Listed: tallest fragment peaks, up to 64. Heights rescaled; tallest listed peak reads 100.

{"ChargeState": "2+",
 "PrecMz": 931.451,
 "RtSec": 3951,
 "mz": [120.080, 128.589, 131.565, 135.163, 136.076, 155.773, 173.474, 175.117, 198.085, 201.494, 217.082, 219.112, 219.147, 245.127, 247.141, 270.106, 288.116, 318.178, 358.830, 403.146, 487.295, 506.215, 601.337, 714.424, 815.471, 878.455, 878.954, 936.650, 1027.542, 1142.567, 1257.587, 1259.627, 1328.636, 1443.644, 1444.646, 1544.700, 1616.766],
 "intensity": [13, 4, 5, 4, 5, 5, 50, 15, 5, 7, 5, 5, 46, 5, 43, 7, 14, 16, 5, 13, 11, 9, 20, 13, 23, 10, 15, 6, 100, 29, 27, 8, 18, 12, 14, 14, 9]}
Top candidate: VFATDADDPDTLNAQLR (very high, 99%)
PTMs: none
Cleavages seen: 12 of 16
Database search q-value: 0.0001
Species: Labeo rohita
Measured neutral mass: 1860.887 Da
Order not shown by the fragments: V1-F2, P9-D10, A14-L16
Fragment annotation: {"immonium F": 120.080, "y1": 175.117, "internal-TD": 217.082, "internal-FA": 219.112, "a2": 219.147, "b2": 247.141, "internal-ATD-H2O": 270.106, "internal-ATD": 288.116, "b3": 318.178, "y4": 487.295, "y5": 601.337, "y6": 714.424, "y7": 815.471, "y9": 1027.542, "y10": 1142.567, "y11": 1257.587, "y12": 1328.636, "y13": 1443.644, "y13 13C": 1444.646, "y14": 1544.700}

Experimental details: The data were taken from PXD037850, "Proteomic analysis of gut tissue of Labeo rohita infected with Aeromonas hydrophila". Taxonomy: Labeo rohita. Sample conditions: material: intestine tissue; treatment: vehicle (PBS injection); time: 48 hours post infection. Cleavage enzyme: trypsin. Instrument: Orbitrap Fusion (fragmentation by HCD).